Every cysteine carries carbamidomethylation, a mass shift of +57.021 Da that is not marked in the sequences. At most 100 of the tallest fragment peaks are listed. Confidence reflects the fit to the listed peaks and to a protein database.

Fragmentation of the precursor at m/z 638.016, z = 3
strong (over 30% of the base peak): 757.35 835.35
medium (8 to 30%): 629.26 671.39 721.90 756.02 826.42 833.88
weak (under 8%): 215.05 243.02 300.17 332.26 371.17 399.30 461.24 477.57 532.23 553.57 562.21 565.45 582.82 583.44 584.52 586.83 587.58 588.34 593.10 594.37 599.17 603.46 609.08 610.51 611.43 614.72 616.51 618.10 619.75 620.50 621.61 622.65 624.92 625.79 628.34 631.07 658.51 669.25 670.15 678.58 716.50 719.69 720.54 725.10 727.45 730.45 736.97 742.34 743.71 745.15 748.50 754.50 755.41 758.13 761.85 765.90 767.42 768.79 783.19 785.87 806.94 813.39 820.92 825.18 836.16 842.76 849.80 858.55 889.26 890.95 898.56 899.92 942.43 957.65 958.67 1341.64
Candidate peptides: none found
Neutral mass: 1911.026 Da

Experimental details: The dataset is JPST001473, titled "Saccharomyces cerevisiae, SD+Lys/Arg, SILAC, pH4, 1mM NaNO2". The sample is from Saccharomyces cerevisiae. Experimental condition: material: whole cells; medium: SD medium pH 4.0 with arginine and lysine; time: 1 h; extract: SDS-PAGE gel slice, trypsin digest; silac mix: light untreated control and heavy 1 mM NaNO2. Proteins were subjected to digestion with trypsin. Acquisition: CID on LTQ Orbitrap. MS2 resolution: low (0.5 m/z tolerance).